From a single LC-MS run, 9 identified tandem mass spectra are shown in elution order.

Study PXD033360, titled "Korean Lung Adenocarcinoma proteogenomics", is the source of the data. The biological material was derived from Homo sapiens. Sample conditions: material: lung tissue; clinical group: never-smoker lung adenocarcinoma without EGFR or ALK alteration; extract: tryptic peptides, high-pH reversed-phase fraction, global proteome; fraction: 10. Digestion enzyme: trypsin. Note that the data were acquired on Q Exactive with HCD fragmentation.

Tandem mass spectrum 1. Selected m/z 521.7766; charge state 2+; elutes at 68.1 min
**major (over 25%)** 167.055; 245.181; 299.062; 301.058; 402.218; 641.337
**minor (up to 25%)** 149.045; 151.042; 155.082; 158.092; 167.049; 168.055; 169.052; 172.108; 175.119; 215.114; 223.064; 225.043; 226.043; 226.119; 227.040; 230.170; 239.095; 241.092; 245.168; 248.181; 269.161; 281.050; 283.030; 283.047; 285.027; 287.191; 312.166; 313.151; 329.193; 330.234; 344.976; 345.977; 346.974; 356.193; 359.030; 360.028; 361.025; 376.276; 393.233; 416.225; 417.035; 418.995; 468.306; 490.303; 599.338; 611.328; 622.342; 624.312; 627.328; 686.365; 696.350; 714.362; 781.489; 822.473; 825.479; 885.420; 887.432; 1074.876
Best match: [+229.1629]-GDPQSPGR
Posterior probability: 0.98
What each peak is: 641.337 -> y6, 402.218 -> b2, 230.170 -> whole tag, 312.166 -> y3-NH3, 175.119 -> y1, 627.328 -> b4, 329.193 -> y3, 714.362 -> b5, 287.191 -> b1, 696.350 -> b5-H2O, 686.365 -> a5, 624.312 -> y6-NH3, 313.151 -> int PQS, 416.225 -> y4, 599.338 -> a4, 215.114 -> y2-NH3, 158.092 -> y1-NH3

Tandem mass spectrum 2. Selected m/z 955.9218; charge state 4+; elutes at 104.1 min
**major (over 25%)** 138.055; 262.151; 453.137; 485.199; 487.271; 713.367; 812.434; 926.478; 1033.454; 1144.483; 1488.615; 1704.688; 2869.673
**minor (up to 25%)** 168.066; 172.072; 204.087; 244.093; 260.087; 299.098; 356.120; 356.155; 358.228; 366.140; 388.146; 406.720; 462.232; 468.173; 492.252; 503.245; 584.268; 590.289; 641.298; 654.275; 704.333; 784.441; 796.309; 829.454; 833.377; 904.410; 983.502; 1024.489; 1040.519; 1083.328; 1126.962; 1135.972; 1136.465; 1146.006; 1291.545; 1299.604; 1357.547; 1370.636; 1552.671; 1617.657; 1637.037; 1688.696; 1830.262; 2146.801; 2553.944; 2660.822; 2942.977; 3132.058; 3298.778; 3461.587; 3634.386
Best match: [+229.1629]-QEPEVNGGSGDAVPSGNEVSENM[+15.9949]EEEAENQAESR
Posterior probability: 0.99
What each peak is: 812.434 -> b5, 713.367 -> b4, 487.271 -> b2, 1033.454 -> y9, 926.478 -> b6, 1144.483 -> y10-H2O, 262.151 -> y2, 1704.688 -> y15-CH4SO, 485.199 -> int PSGNE, 1488.615 -> y13-CH4SO, 904.410 -> y8, 983.502 -> b7, 358.228 -> b1, 356.155 -> int PSGN, 1040.519 -> b8, 584.268 -> int PSGNEV, 784.441 -> a5, 1370.636 -> b12, 704.333 -> y6, 244.093 -> int NE, 462.232 -> y4, 1617.657 -> y14-CH4SO, 1299.604 -> b11, 260.087 -> int SGD, 388.146 -> int SGNE, 1291.545 -> y11, 590.289 -> y5, 172.072 -> int NG, 833.377 -> y7

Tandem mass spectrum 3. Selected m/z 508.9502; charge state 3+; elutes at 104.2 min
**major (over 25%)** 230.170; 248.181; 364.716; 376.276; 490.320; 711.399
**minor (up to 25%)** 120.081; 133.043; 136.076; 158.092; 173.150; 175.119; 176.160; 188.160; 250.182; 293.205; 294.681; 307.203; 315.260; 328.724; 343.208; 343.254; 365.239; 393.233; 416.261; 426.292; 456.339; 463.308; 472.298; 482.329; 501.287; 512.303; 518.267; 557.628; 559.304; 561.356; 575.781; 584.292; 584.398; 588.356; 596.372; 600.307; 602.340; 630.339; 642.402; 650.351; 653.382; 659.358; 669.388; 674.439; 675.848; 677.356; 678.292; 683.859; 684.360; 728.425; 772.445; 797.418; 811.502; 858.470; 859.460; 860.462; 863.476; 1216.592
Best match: [+229.1629]-IRNDFC[+57.0215]NK[+229.1629]
Posterior probability: 0.99
What each peak is: 230.170 -> whole tag, 364.716 -> b4(2+), 376.276 -> y1, 711.399 -> b4-NH3, 490.320 -> y2, 120.081 -> F immonium, 343.254 -> b1, 650.351 -> y3, 797.418 -> y4, 315.260 -> a1, 250.182 -> b2(2+), 482.329 -> b2-NH3, 133.043 -> C(cam) immonium, 596.372 -> b3-NH3, 858.470 -> b5-NH3, 307.203 -> b3(2+), 728.425 -> b4, 518.267 -> b6(2+)

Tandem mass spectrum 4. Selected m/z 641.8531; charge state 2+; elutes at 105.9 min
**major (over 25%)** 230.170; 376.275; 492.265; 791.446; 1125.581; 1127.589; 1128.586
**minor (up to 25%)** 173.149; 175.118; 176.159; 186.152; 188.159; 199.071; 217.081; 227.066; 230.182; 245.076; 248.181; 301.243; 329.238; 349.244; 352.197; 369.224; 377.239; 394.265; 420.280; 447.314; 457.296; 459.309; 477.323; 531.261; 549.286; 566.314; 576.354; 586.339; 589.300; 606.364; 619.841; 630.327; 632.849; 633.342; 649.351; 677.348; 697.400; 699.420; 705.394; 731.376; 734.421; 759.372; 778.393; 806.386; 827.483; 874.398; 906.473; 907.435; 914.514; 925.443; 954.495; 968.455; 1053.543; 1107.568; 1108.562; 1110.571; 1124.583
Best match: [+229.1629]-FDGQETK[+229.1629]
Posterior probability: 0.99
What each peak is: 230.170 -> whole tag, 492.265 -> b2, 376.275 -> y1, 791.446 -> y5, 477.323 -> y2, 806.386 -> b5, 906.473 -> y6, 677.348 -> b4, 349.244 -> a1, 632.849 -> parent-H2O(2+), 377.239 -> b1, 649.351 -> a4, 907.435 -> b6, 606.364 -> y3, 549.286 -> b3, 778.393 -> a5, 633.342 -> parent-NH3(2+), 734.421 -> y4, 459.309 -> y2-H2O
Probable second peptide in the scan: [+229.1629]-DADVEDEDTEEAK[+229.1629] (3+, m/z 641.97): 447.314 -> y2, 531.261 -> b3, 576.354 -> y3, 630.327 -> b4, 705.394 -> y4, 759.372 -> b5, 874.398 -> b6

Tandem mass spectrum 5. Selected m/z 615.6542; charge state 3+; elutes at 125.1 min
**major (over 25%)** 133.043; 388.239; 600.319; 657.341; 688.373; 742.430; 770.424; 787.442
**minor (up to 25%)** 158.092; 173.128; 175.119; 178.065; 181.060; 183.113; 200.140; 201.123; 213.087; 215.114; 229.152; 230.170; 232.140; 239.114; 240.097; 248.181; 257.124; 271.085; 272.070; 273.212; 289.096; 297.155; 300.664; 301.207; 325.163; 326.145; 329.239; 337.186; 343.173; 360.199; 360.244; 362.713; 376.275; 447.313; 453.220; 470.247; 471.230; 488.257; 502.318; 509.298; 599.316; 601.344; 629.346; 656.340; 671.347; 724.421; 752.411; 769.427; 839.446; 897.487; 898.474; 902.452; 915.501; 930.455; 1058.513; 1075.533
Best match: [+229.1629]-ASPDGLC[+57.0215]QVSLQQGR
Posterior probability: 0.99
What each peak is: 657.341 -> b5, 688.373 -> y6, 770.424 -> b6, 600.319 -> b4, 388.239 -> b2, 787.442 -> y7, 742.430 -> a6, 133.043 -> C(cam) immonium, 289.096 -> int C[+57.0215]Q, 230.170 -> whole tag, 915.501 -> y8, 488.257 -> y4, 601.344 -> y5, 301.207 -> b1, 1075.533 -> y9, 175.119 -> y1, 360.199 -> y3, 930.455 -> b7, 1058.513 -> b8, 898.474 -> y8-NH3, 232.140 -> y2, 343.173 -> y3-NH3, 173.128 -> int SL-CO, 158.092 -> y1-NH3, 752.411 -> b6-H2O, 671.347 -> y6-NH3, 471.230 -> y4-NH3, 273.212 -> a1, 360.244 -> a2, 769.427 -> y7-H2O, 213.087 -> int PD, 257.124 -> int QQ, 201.123 -> int SL, 629.346 -> a5, 183.113 -> int SL-H2O, 215.114 -> y2-NH3, 897.487 -> y8-H2O, 470.247 -> y4-H2O

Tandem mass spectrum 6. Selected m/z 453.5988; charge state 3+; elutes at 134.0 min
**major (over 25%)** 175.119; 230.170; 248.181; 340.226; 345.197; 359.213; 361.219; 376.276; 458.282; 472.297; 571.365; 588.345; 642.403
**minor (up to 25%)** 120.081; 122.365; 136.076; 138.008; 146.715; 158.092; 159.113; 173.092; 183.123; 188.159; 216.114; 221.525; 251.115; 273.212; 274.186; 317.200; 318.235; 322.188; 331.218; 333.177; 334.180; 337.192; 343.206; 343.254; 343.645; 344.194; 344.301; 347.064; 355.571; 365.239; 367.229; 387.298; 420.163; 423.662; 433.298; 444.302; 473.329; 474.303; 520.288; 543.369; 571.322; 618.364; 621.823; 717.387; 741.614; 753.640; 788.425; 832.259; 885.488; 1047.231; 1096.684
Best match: [+229.1629]-ELVAENLSVR
Posterior probability: 0.99
What each peak is: 472.297 -> b2, 230.170 -> whole tag, 571.365 -> b3, 359.213 -> b1, 361.219 -> y3, 175.119 -> y1, 588.345 -> y5, 642.403 -> b4, 444.302 -> a2, 474.303 -> y4, 543.369 -> a3, 571.322 -> y5-NH3, 331.218 -> a1, 274.186 -> y2, 717.387 -> y6, 788.425 -> y7, 885.488 -> b6, 158.092 -> y1-NH3, 343.206 -> y3-H2O, 344.194 -> y3-NH3

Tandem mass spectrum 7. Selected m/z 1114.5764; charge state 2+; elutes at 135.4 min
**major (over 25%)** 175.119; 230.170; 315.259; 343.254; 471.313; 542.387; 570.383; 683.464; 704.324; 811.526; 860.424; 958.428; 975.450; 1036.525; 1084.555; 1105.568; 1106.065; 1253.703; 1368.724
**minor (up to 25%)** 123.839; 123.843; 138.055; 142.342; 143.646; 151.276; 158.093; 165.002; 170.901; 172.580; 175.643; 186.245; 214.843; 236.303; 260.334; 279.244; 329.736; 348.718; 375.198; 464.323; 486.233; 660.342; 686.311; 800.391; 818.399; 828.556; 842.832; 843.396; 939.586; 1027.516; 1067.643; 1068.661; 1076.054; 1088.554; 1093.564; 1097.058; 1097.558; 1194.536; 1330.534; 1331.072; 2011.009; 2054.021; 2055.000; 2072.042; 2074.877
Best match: [+229.1629]-IQVLQQQADDAEERAER
Posterior probability: 0.99
What each peak is: 1106.065 -> parent-NH3(2+), 471.313 -> b2, 570.383 -> b3, 683.464 -> b4, 230.170 -> whole tag, 860.424 -> y7, 343.254 -> b1, 1253.703 -> b9, 1368.724 -> b10, 975.450 -> y8, 811.526 -> b5, 1105.568 -> parent-H2O(2+), 315.259 -> a1, 175.119 -> y1, 958.428 -> y8-NH3, 542.387 -> a3, 660.342 -> y5, 843.396 -> y7-NH3, 939.586 -> b6, 375.198 -> y3, 2054.021 -> b16, 1067.643 -> b7, 486.233 -> int AEER, 1027.516 -> b16(2+), 158.093 -> y1-NH3

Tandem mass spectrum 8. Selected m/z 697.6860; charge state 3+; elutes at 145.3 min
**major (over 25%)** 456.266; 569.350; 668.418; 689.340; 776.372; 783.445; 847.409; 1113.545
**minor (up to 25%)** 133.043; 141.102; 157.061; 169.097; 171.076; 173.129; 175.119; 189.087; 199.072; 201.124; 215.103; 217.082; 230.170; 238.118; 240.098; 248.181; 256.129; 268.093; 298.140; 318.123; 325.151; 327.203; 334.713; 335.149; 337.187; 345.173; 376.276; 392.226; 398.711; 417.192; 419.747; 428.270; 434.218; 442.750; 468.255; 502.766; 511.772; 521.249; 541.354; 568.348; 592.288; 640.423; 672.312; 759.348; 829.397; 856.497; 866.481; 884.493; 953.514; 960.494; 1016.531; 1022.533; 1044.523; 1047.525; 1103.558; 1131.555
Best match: [+229.1629]-PEIVDTC[+57.0215]SLASPASVC[+57.0215]R
Posterior probability: 0.99
What each peak is: 783.445 -> b5, 569.350 -> b3, 689.340 -> y6, 668.418 -> b4, 776.372 -> y7, 847.409 -> y8, 456.266 -> b2, 1113.545 -> b8-H2O, 592.288 -> y5, 884.493 -> b6, 230.170 -> whole tag, 175.119 -> y1, 318.123 -> y2-NH3, 521.249 -> y4, 1131.555 -> b8, 256.129 -> int ASP, 866.481 -> b6-H2O, 133.043 -> C(cam) immonium, 215.103 -> int VD, 1047.525 -> y10, 238.118 -> int ASP-H2O, 960.494 -> y9, 541.354 -> a3, 345.173 -> y6(2+), 1044.523 -> b7, 169.097 -> int PA, 829.397 -> y8-H2O, 217.082 -> int DT, 173.129 -> int SL-CO, 672.312 -> y6-NH3, 189.087 -> int DT-CO, 335.149 -> y2, 434.218 -> y3, 141.102 -> int PA-CO, 199.072 -> int DT-H2O, 1016.531 -> a7, 1103.558 -> a8, 428.270 -> a2, 201.124 -> int SL, 759.348 -> y7-NH3, 417.192 -> y3-NH3, 856.497 -> a6, 640.423 -> a4

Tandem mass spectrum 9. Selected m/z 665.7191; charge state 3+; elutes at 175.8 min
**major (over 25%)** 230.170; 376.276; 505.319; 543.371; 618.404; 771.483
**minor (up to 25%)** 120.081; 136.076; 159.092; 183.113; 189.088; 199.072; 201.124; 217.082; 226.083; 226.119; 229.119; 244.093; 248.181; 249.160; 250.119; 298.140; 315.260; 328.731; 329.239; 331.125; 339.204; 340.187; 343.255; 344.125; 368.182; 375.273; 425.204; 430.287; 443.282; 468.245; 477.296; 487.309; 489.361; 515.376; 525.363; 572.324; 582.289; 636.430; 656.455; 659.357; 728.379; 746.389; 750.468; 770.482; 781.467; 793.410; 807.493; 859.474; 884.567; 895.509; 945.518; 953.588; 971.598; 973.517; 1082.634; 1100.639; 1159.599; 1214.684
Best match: [+229.1629]-LSILDLSENYLEK[+229.1629]
Posterior probability: 0.99
What each peak is: 771.483 -> b5, 376.276 -> y1, 505.319 -> y2, 618.404 -> y3, 230.170 -> whole tag, 543.371 -> b3, 136.076 -> Y immonium, 656.455 -> b4, 884.567 -> b6, 430.287 -> b2, 953.588 -> b7-H2O, 971.598 -> b7, 781.467 -> y4, 343.255 -> b1, 487.309 -> y2-H2O, 1214.684 -> b9, 217.082 -> int SE, 515.376 -> a3, 201.124 -> int SI, 1100.639 -> b8, 895.509 -> y5, 229.119 -> int LD, 226.083 -> int EN-H2O, 244.093 -> int EN, 331.125 -> int SEN, 199.072 -> int SE-H2O, 1082.634 -> b8-H2O, 183.113 -> int SI-H2O, 189.088 -> int SE-CO, 315.260 -> a1, 525.363 -> b3-H2O